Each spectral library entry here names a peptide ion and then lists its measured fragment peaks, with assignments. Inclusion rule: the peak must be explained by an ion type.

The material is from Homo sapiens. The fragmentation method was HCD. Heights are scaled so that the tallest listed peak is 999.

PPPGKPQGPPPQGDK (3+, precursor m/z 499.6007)
127.087   51 [internal-PG-28] | 129.102   316 [y_1-18] | 130.086   83 [y_1-17] |
147.113   128 [y_1] | 155.082   54 [internal-PG] | 167.118   89 [a_2] |
186.124   141 [internal-GK] | 195.113   103 [b_2] | 198.124   17 [internal-PQ-28] |
226.119   99 [internal-PQ] | 244.129   31 [y_2-18] | 262.140   138 [y_2] |
283.141   35 [internal-PQG] | 283.177   242 [internal-PGK] | 319.162   104 [y_3] |
323.171   78 [internal-PPQ] | 343.187   33 [b_7-17(2+)] | 369.694   47 [y_7(2+)] |
371.697   54 [b_8-17(2+)] | 380.210   27 [b_8(2+)] | 380.232   123 [internal-PPGK] |
420.225   42 [b_9-17(2+)] | 428.738   79 [b_9(2+)] | 434.899   146 [y_13(3+)] |
467.249   646 [y_14(3+)] | 495.221   33 [internal-PPQGD] | 508.290   38 [internal-PGKPQ] |
510.759   129 [y_10(2+)] | 544.273   132 [y_5] | 565.311   38 [internal-PGKPQG] |
574.806   67 [y_11(2+)] | 592.269   25 [internal-PPPQGD] | 603.317   95 [y_12(2+)] |
605.342   39 [internal-PPGKPQ] | 641.325   251 [y_6] | 651.844   999 [y_13(2+)] |
691.365   37 [y_14-18(2+)] | 691.863   47 [y_14-17(2+)] | 700.370   689 [y_14(2+)] |
738.379   203 [y_7] | 759.415   63 [b_8] | 795.399   260 [y_8] |
906.434   47 [y_9-17] | 1002.503   34 [y_10-18] | 1020.511   556 [y_10] |
1205.618   36 [y_12]
P(correct): 0.99

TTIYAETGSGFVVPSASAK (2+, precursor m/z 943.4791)
120.081   24 [immonium F] | 129.102   53 [y_1-18] | 130.087   25 [y_1-17] |
136.076   92 [immonium Y] | 147.113   58 [y_1] | 175.108   22 [a_2] |
185.092   86 [b_2-18] | 203.103   93 [b_2] | 235.108   59 [internal-YA] |
249.160   47 [internal-IY-28] | 256.130   19 [internal-PSA] | 277.156   49 [internal-IY] |
298.176   243 [b_3-18] | 305.182   59 [y_3] | 316.187   64 [b_3] |
343.162   24 [internal-PSAS] | 348.193   38 [internal-IYA] | 364.151   24 [internal-YAE] |
376.220   19 [y_4] | 414.198   23 [internal-PSASA] | 465.199   21 [internal-YAET] |
532.274   24 [b_5-18] | 542.295   63 [y_6-18] | 560.305   999 [y_6] |
659.373   215 [y_7] | 661.318   24 [b_6-18] | 758.440   97 [y_8] |
905.510   53 [y_9] | 934.966   21 [parent-17(2+)] | 962.534   108 [y_10] |
1049.565   82 [y_11] | 1106.583   184 [y_12] | 1207.632   190 [y_13] |
1318.668   39 [y_14-18] | 1336.678   100 [y_14] | 1407.705   99 [y_15] |
1570.775   44 [y_16]
P(correct): 0.99

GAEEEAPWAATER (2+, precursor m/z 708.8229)
129.066   100 [b_2] | 175.119   49 [y_1] | 201.087   51 [internal-AE] |
213.087   15 [internal-TE-18] | 231.097   15 [internal-TE] | 241.081   103 [internal-EE-18] |
258.108   83 [b_3] | 259.093   119 [internal-EE] | 284.139   16 [internal-PW] |
312.119   14 [internal-AEE-18] | 330.130   17 [internal-AEE] | 355.174   35 [internal-APW] |
369.141   67 [b_4-18] | 370.125   36 [internal-EEE-18] | 387.150   49 [b_4] |
388.134   47 [internal-EEE] | 405.212   38 [y_3] | 415.711   77 [y_7(2+)] |
476.246   59 [y_4] | 498.178   32 [b_5-18] | 516.192   13 [b_5] |
547.284   86 [y_5] | 569.222   12 [b_6-18] | 587.236   35 [b_6] |
733.363   62 [y_6] | 812.404   19 [y_7-18] | 813.391   33 [y_7-17] |
830.415   999 [y_7] | 901.450   318 [y_8] | 1012.483   11 [y_9-18] |
1030.493   199 [y_9] | 1159.539   103 [y_10]
P(correct): 0.99

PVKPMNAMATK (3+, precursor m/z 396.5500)
129.103   999 [y_1-18] | 130.087   240 [y_1-17] | 147.113   271 [y_1] |
169.134   364 [a_2] | 197.129   140 [b_2] | 203.086   65 [internal-AM] |
228.172   74 [internal-VK] | 230.151   72 [y_2-18] | 248.161   223 [y_2] |
301.189   47 [y_3-18] | 317.130   42 [internal-MNA] | 319.199   278 [y_3] |
325.225   50 [b_3] | 325.672   47 [b_6-17(2+)] | 334.187   44 [b_6(2+)] |
343.145   67 [internal-PMN] | 361.191   110 [b_7-17(2+)] | 369.704   72 [b_7(2+)] |
390.877   57 [parent-17(3+)] | 414.180   90 [internal-PMNA] | 426.711   61 [b_8-17(2+)] |
432.211   177 [y_8(2+)] | 435.223   55 [b_8(2+)] | 450.239   318 [y_4] |
487.251   44 [y_9-18(2+)] | 487.748   64 [y_9-17(2+)] | 496.260   208 [y_9(2+)] |
521.277   312 [y_5] | 553.320   61 [b_5] | 635.321   170 [y_6] |
650.333   26 [b_6-17] | 721.371   52 [b_7-17] | 738.395   139 [b_7] |
766.361   65 [y_7] | 845.403   64 [y_8-18] | 846.396   27 [y_8-17] |
863.413   559 [y_8] | 869.435   52 [b_8]
P(correct): 0.99

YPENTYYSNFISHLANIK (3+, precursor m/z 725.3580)
102.055   69 [immonium E] | 110.072   416 [immonium H] | 120.081   886 [immonium F] |
129.102   249 [y_1-18] | 130.086   184 [y_1-17] | 136.076   999 [immonium Y] |
147.113   278 [y_1] | 199.108   178 [internal-PE-28] | 225.099   80 [internal-SH] |
227.103   244 [internal-PE] | 233.129   205 [a_2] | 251.151   113 [internal-HL] |
260.197   126 [y_2] | 261.123   182 [b_2] | 338.182   103 [internal-ISH] |
341.146   180 [internal-PEN] | 345.142   67 [internal-ENT] | 348.213   138 [y_6(2+)] |
374.240   148 [y_3] | 390.166   90 [b_3] | 391.730   228 [y_7(2+)] |
442.194   115 [internal-PENT] | 445.277   294 [y_4] | 521.805   70 [y_9(2+)] |
558.361   275 [y_5] | 587.246   103 [b_5-18] | 605.256   164 [b_5] |
622.343   73 [y_11(2+)] | 671.004   146 [y_17(3+)] | 695.422   293 [y_6] |
703.875   88 [y_12(2+)] | 704.377   116 [y_12(2+)+i] | 740.322   72 [a_6] |
750.310   70 [b_6-18] | 765.426   74 [y_7-17] | 768.319   191 [b_6] |
782.451   996 [y_7] | 785.405   99 [y_13(2+)] | 835.929   76 [y_14(2+)] |
892.948   80 [y_15(2+)] | 893.454   117 [y_15(2+)+i] | 895.536   329 [y_8] |
1000.401   75 [b_8-18] | 1001.397   76 [b_8-17] | 1042.604   127 [y_9] |
1115.438   86 [b_9-17] | 1132.457   135 [b_9] | 1156.648   109 [y_10] |
1243.682   216 [y_11] | 1406.742   131 [y_12]
P(correct): 0.95